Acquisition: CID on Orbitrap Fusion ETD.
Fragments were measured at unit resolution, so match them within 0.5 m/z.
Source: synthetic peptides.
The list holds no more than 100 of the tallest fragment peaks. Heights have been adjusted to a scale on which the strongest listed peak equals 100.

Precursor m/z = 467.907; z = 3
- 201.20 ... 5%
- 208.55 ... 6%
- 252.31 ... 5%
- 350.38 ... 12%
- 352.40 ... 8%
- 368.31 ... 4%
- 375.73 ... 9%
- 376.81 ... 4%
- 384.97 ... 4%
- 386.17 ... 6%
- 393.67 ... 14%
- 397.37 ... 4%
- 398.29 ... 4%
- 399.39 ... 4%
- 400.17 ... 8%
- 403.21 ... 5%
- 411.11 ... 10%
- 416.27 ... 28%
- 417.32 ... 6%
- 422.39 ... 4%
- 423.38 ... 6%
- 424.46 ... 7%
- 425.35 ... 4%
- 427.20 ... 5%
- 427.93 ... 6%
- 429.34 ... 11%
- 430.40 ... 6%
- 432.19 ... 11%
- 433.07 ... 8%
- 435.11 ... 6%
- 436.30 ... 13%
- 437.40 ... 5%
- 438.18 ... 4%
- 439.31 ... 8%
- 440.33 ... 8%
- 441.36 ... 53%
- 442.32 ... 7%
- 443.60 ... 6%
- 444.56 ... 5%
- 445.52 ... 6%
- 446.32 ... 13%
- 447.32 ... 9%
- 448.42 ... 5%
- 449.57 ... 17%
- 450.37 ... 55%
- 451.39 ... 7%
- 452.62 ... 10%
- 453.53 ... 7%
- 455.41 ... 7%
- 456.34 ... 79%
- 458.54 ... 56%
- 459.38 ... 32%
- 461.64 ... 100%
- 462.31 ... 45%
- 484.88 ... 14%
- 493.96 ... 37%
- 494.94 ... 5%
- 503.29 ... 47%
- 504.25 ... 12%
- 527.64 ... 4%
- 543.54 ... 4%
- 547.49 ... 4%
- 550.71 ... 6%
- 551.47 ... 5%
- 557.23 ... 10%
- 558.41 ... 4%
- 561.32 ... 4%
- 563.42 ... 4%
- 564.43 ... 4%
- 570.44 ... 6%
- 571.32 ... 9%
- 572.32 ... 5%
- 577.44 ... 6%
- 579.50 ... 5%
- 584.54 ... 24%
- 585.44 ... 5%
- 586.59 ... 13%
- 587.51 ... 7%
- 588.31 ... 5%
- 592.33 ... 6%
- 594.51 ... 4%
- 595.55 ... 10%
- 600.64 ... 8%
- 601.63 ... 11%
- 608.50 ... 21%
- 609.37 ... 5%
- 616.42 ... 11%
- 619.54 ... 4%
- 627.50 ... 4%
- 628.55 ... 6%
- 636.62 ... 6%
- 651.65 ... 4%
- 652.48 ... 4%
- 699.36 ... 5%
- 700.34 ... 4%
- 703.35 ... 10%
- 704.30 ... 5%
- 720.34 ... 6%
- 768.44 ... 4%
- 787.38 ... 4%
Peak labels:
| m/z | ion |
|---|---|
| 350.38 | b(6)^2 |
| 352.40 | y(7)^2 |
| 393.67 | b(7)^2 |
| 416.27 | y(4) |
| 417.32 | y(4) M+1 |
| 450.37 | b(8)^2 |
| 462.31 | prec-H2O^3 |
| 484.88 | b(9)-H2O^2 |
| 493.96 | b(9)^2 |
| 503.29 | y(5) |
| 504.25 | y(5) M+1 |
| 571.32 | b(5) |
| 616.42 | y(6) |
| 699.36 | b(6) |
| 703.35 | y(7) |
| 704.30 | y(7) M+1 |
Match: RGEDLQSISPGSR (prob. 98%)
Modified residues: none | Formula: C56H96N20O22 | Theoretical neutral mass: 1400.7008 Da | Explained intensity: 27% | Bonds covered: 5 of 12 | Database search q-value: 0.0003 | Measured neutral mass: 1400.699 Da | Peptide ends: one end was not made by the enzyme